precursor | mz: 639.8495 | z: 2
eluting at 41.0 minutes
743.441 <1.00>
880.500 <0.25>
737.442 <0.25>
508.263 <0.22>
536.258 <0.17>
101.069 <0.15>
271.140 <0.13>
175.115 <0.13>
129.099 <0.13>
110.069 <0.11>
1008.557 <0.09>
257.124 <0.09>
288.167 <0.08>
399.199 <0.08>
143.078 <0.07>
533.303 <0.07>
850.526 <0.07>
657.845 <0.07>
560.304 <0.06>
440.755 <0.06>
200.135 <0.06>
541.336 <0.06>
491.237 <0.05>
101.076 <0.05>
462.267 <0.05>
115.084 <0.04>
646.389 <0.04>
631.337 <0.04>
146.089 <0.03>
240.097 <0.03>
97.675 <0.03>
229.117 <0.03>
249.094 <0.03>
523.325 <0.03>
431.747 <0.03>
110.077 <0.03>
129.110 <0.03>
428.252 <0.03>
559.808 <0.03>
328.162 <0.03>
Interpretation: AAQQHPLASSLR [high]
Modified residues: none
Formula: C54H91N19O17
Monoisotopic mass: 1277.6840 Da
Bonds covered: 6 of 11
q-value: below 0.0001
Species: Leishmania tarentolae
Observed mass: 1277.684 Da
Order not fixed by the main ion series: A1-Q3, S9-R12
Identified fragments: y7+ (743.441); y8+ (880.500); a5+ (508.263); b5+ (536.258); b3+ (271.140); y9+ (1008.557); internal QQ (257.124); b4+ (399.199); y5+ (533.303); y10-NH3++ (560.304); y8++ (440.755); internal QQHP (491.237); y4+ (462.267); y6+ (646.389); precursor-NH3++ (631.337); y8-H2O++ (431.747); y10-H2O++ (559.808); internal AQQ (328.162)

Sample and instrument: Species in the dataset: Leishmania tarentolae and Trypanosoma cruzi cruzi. Protein cleavage by trypsin. For these measurements the instrument was Q Exactive and fragmentation was done by HCD.